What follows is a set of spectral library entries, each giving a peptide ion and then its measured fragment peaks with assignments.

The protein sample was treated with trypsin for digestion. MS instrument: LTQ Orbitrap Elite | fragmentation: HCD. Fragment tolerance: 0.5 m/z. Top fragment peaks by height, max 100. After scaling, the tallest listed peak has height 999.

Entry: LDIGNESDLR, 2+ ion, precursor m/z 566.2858
<pre>
120.09;32
121.04;25
129.11;50
136.06;26
157.08;35 y1-H2O
165.07;28
171.12;55
172.14;39
173.04;30
175.15;109 y1
183.13;72
185.11;38
201.13;290 a2
202.03;29
203.18;31
213.01;41
214.10;25
229.11;336 b2
230.06;47
231.00;28
244.16;33
246.93;36
254.93;30
271.06;32
272.12;52
281.14;46
285.18;32
286.10;29
288.19;408 y2
289.29;31
301.22;32
308.15;46
325.93;40
342.17;34 b3
347.20;84
378.16;26
383.33;25
399.17;29 b4
403.25;77 y3
414.17;31
415.48;70
423.62;46
428.20;25
441.20;115
442.34;36
443.73;84
446.29;48
450.34;37
451.26;46
452.33;194 y8^2+
459.17;26
468.24;39
471.13;67
487.13;26
490.27;258 y4
491.21;43 y4 isotope
492.26;38
496.27;47 b5-NH3
501.26;33
502.16;27
512.30;26
520.85;30
522.20;46
525.98;43
543.40;28
544.23;32
547.40;81
548.31;53
549.17;29
554.40;25
557.33;54
558.02;34
560.27;191
561.36;78
571.49;26
602.35;29
616.31;47
619.37;205 y5
620.40;47 y5 isotope
645.52;32
673.35;102
674.32;39
683.58;30
689.60;29
733.36;305 y6
734.41;58 y6 isotope
773.39;67 y7-NH3
788.42;191
789.46;74
790.43;999 y7
791.39;346 y7 isotope
801.20;37
887.11;29
901.54;75
902.46;35
903.51;311 y8
904.43;155 y8 isotope
1001.50;24 y9-NH3
1018.50;274 y9
1019.47;108 y9 isotope
</pre>
ID confidence: 99%